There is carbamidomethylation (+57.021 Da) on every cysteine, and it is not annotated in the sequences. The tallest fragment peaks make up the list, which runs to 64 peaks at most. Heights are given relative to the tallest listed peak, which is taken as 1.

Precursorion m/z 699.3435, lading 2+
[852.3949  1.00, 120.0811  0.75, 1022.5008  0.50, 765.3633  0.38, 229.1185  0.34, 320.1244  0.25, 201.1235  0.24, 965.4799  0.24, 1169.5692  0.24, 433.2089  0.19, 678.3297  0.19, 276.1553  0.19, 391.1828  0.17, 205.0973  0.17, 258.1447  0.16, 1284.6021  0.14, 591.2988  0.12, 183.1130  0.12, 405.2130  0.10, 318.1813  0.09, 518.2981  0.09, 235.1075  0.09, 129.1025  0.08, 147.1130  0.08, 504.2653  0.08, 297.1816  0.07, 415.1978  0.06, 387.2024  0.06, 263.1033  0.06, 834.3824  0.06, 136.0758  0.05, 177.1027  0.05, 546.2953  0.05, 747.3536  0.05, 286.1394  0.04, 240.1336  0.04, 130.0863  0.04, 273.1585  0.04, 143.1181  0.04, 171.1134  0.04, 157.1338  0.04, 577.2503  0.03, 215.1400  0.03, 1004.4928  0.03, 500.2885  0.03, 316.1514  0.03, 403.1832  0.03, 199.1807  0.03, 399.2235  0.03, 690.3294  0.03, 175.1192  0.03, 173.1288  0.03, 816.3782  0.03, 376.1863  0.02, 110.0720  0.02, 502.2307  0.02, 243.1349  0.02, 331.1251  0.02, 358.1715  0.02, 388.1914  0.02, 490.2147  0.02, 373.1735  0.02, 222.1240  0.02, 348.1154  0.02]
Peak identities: y1 +K at 147.1130 | y2 +E at 276.1553 | y3 +D at 391.1828 | y4 +L at 504.2653 | y5 +S at 591.2988 | y6 +S at 678.3297 | y7 +S at 765.3633 | y8 +S at 852.3949 | y9 +L at 965.4799 | y10 +G at 1022.5008 | y11 +F at 1169.5692 | y12 +D at 1284.6021 | b2 +LD at 229.1185 | b3 +F at 376.1863 | b4 +G at 433.2089 | b5 +L at 546.2953 | y1-H2O at 129.1025 | y1-NH3 at 130.0863 | y2-H2O at 258.1447 | y3-H2O at 373.1735 | y7-H2O at 747.3536 | y8-H2O at 834.3824 | y10-H2O at 1004.4928 | b4-H2O at 415.1978 | a2 at 201.1235 | a4 at 405.2130 | a5 at 518.2981 | GL-CO internal at 143.1181 | GL internal at 171.1134 | FG-CO internal at 177.1027 | FG internal at 205.0973 | DF-CO internal at 235.1075 | DF internal at 263.1033 | SLD internal at 316.1514 | FGL internal at 318.1813 | DFG internal at 320.1244 | SSLD internal at 403.1832 | immonium F at 120.0811
Candidates:
* LDFGLSSSSLDEK [99%]
Chemical formula: C60H96N14O24; Error: +0.2 ppm; Matched intensity: 87%; Cleavages seen: 12 of 12; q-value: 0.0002; Protein match: Glucose-6-phosphate 1-epimerase (BJF96_g875, A0A2J8CG82); Taxon: Verticillium dahliae; Order not fixed by the main ion series: none

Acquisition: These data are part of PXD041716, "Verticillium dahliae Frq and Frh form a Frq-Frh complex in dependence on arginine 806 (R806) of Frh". The sample was taken from Verticillium dahliae JR2. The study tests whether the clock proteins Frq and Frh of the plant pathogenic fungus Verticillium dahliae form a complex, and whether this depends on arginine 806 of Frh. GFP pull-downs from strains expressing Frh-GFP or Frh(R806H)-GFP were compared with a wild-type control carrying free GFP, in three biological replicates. The sample: strain: JR2; material: mycelium; medium: simulated xylem medium; time: 2 days; extract: GFP pull-down eluate. Digestion protease: trypsin. Instrument: Q Exactive HF. Charge deconvolution was applied to those fragments whose charge was readable.